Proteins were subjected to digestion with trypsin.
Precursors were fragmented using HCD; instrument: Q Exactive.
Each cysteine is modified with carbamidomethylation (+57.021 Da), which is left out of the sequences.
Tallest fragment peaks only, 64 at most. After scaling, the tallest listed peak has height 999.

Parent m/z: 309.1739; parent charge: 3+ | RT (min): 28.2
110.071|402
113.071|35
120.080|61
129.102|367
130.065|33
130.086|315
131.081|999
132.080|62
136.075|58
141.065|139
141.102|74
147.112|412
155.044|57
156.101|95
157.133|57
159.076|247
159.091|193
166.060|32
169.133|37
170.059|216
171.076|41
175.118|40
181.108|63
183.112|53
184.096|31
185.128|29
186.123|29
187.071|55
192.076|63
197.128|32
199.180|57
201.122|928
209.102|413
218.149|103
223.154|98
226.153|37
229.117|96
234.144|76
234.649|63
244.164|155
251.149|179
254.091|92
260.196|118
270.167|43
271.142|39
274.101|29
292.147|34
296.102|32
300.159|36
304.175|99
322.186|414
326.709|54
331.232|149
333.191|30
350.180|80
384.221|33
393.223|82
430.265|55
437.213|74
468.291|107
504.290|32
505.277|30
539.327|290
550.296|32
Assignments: 147.112: y1 | 218.149: y2 | 331.232: y3 | 468.291: y4 | 234.649: y4²⁺ | 539.327: y5 | 270.167: y5²⁺ | 326.709: y6²⁺ | 384.221: y7²⁺ | 159.076: b2 | 274.101: b3 | 129.102: y1-H2O | 130.086: y1-NH3 | 201.122: y2-NH3 | 141.065: b2-H2O | 131.081: a2 | 157.133: internal IA-CO | 181.108: internal AH-CO | 185.128: internal IA | 187.071: internal AD | 209.102: internal AH | 223.154: internal HL-CO | 229.117: internal DI | 251.149: internal HL | 322.186: internal IAH | 393.223: internal AHLA | 437.213: internal DIAH | 110.071: imm H
First choice: SADIAHLAK
Certainty: near certain
Formula: C40H68N12O13
Monoisotopic mass: 924.5029 Da
Precursor error: -3.2 ppm
Explained intensity: 73%
Measured neutral mass: 924.500 Da